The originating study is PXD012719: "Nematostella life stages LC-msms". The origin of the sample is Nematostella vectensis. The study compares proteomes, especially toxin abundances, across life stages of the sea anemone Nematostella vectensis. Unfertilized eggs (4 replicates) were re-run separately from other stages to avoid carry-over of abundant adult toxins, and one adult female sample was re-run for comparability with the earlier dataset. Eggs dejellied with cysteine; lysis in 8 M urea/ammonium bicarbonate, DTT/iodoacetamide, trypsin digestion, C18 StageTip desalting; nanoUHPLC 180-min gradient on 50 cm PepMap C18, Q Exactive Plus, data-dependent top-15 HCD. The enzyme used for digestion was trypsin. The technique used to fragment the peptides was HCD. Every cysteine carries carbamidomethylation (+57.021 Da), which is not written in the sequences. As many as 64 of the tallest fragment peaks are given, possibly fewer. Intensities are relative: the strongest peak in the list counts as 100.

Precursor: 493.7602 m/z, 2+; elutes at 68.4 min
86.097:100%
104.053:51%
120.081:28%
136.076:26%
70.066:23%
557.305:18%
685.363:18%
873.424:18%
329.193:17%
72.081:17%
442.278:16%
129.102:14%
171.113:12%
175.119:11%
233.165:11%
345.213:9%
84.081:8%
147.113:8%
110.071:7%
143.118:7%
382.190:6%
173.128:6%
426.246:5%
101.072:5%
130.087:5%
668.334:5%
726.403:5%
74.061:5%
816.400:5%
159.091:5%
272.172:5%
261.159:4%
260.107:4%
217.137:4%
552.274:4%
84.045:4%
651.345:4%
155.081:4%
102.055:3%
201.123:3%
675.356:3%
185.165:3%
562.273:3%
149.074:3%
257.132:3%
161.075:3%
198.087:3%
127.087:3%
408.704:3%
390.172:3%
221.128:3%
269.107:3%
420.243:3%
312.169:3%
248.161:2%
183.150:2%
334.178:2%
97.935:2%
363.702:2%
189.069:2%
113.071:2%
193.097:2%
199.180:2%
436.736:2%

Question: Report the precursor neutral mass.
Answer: Neutral mass: 985.506 Da; formula: (m/z − 1.00728) × 2.

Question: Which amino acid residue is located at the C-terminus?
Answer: R = arginine.

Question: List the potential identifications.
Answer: LGMQDLGPR, probability 99%

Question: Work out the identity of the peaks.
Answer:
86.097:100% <immonium L/I>
104.053:51% <immonium M>
120.081:28% <none>
136.076:26% <none>
70.066:23% <immonium P>
557.305:18% <y5>
685.363:18% <y6>
873.424:18% <y8>
329.193:17% <y3>
72.081:17% <none>
442.278:16% <y4>
129.102:14% <none>
171.113:12% <b2>
175.119:11% <y1>
233.165:11% <none>
345.213:9% <none>
84.081:8% <none>
147.113:8% <none>
110.071:7% <none>
143.118:7% <a2>
382.190:6% <none>
173.128:6% <none>
426.246:5% <none>
101.072:5% <immonium Q>
130.087:5% <none>
668.334:5% <y6-NH3>
726.403:5% <none>
74.061:5% <none>
816.400:5% <y7>
159.091:5% <none>
272.172:5% <y2>
261.159:4% <none>
260.107:4% <int(MQ)>
217.137:4% <none>
552.274:4% <none>
84.045:4% <immonium Q-NH3>
651.345:4% <none>
155.081:4% <int(GP)>
102.055:3% <none>
201.123:3% <none>
675.356:3% <none>
185.165:3% <none>
562.273:3% <none>
149.074:3% <none>
257.132:3% <none>
161.075:3% <int(GM-CO)>
198.087:3% <none>
127.087:3% <int(GP-CO)>
408.704:3% <y7++>
390.172:3% <none>
221.128:3% <none>
269.107:3% <none>
420.243:3% <none>
312.169:3% <y3-NH3>
248.161:2% <none>
183.150:2% <none>
334.178:2% <y6-H2O++>
97.935:2% <none>
363.702:2% <none>
189.069:2% <int(GM)>
113.071:2% <none>
193.097:2% <none>
199.180:2% <none>
436.736:2% <none>

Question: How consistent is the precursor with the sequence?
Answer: The m/z calculates to 493.7580, so the error is +4.4 ppm.

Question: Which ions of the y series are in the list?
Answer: y1, y2, y3, y4, y5, y6, y7 and y8.

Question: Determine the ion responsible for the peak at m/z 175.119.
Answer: mz=175.119; ion=y1; description=the last residue (R), charge 1+